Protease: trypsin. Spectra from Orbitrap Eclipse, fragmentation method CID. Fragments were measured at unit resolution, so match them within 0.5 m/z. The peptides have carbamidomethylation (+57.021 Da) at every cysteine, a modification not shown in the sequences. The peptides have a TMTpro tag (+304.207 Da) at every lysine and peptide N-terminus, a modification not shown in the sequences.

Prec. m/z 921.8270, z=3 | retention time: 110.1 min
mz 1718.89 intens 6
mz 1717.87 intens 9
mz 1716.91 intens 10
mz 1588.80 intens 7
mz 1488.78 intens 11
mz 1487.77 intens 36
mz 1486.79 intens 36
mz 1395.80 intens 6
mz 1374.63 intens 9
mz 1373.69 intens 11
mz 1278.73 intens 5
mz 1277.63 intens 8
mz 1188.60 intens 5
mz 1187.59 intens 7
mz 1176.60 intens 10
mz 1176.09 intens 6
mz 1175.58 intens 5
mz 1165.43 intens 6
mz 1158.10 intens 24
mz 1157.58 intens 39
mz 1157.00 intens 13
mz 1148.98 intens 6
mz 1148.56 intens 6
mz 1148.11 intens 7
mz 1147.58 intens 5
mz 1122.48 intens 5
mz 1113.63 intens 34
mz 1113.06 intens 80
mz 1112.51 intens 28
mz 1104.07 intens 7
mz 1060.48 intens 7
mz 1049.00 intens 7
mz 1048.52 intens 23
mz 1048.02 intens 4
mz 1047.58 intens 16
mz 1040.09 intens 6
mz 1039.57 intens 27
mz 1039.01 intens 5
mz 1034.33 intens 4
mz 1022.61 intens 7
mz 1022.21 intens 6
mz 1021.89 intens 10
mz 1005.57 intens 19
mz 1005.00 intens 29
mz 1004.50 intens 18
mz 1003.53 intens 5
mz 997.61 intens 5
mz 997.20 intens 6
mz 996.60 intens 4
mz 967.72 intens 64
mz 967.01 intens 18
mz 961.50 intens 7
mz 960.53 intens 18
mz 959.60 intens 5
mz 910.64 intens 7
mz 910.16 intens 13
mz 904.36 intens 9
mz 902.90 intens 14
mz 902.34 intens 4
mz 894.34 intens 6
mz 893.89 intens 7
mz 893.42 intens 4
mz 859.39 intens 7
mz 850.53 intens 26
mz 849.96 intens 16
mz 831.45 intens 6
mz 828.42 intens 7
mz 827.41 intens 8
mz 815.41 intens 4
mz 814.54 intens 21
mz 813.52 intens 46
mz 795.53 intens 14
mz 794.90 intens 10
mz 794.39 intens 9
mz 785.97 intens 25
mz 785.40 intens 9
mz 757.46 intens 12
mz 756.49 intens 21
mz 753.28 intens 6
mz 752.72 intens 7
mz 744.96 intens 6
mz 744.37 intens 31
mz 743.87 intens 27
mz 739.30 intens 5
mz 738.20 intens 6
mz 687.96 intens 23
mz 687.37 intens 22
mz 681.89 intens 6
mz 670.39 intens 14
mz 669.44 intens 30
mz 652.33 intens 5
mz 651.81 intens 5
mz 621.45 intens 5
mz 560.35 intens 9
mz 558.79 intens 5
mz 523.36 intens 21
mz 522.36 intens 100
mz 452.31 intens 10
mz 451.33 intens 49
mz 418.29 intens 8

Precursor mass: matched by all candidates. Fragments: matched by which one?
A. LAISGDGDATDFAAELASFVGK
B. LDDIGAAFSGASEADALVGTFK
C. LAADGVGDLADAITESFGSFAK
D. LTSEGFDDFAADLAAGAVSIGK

C
Counting the matched b and y ions gives 2 for A, 7 for B, 18 for C and 3 for D.

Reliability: firm, 99%
Interpreted peaks: 522.36 = y2, 451.33 = y1, 813.52 = y5, 1157.58 = b21^2+, 1487.77 = b13 M+1, 1486.79 = b13, 744.37 = b13^2+, 669.44 = y3, 1005.00 = b18^2+, 1112.51 = b20-H2O^2+, 1048.52 = b19^2+, 687.37 = b12^2+, 523.36 = y2 M+1, 756.49 = y4, 814.54 = y5 M+1, 967.01 = y16^2+ or b17-H2O^2+, 960.53 = y6, 849.96 = b15-H2O^2+, 1047.58 = y7, 670.39 = y3 M+1, 902.90 = b16^2+, 795.53 = y5-H2O, 757.46 = y4 M+1, 1373.69 = b12, 1716.91 = b15, 794.90 = b14^2+, 1176.60 = y8, 452.31 = y1 M+1, 560.35 = b3, 1374.63 = b12 M+1, 1717.87 = b15 M+1, 785.40 = b14-H2O^2+, 1277.63 = y9, 418.29 = b1, 961.50 = y6 M+1, 1148.11 = b21-H2O^2+, 1187.59 = b10, 831.45 = b6, 1188.60 = b10 M+1, 1039.01 = b19-H2O^2+, 1278.73 = y9 M+1, 651.81 = b11^2+, 1003.53 = b8